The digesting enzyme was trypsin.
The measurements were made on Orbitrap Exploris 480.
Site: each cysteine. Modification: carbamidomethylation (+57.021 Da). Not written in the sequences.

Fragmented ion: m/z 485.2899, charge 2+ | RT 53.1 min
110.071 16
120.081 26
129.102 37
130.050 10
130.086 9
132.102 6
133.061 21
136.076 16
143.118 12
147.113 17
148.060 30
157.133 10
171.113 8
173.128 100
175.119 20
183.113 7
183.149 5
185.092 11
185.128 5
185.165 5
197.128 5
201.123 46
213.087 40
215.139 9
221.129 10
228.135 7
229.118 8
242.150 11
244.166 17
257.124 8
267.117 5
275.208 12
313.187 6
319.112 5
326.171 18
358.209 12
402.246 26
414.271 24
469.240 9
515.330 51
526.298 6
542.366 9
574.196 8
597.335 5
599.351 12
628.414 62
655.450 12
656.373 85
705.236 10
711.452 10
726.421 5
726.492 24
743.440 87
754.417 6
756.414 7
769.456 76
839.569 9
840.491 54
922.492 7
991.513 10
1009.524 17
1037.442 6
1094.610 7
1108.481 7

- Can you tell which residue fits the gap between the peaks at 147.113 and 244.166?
  The observed gap, 97.053, agrees with the residue mass of proline (P), 97.053.

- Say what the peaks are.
  147.11: y1 +K, 244.17: y2 +P, 358.21: y3 +N, 599.35: y5 +IQ, 656.37: y6 +G, 769.46: y7 +L, 201.12: b2 +SI, 726.42: b7, 129.10: y1-H2O, 130.09: y1-NH3, 469.24: y4-NH3, 183.11: b2-H2O, 173.13: a2

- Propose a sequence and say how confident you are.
  SILGIQNPK (prob. 0.99)

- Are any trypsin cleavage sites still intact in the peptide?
  No, none.

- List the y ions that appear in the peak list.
  y1, y2, y3, y5, y6 and y7.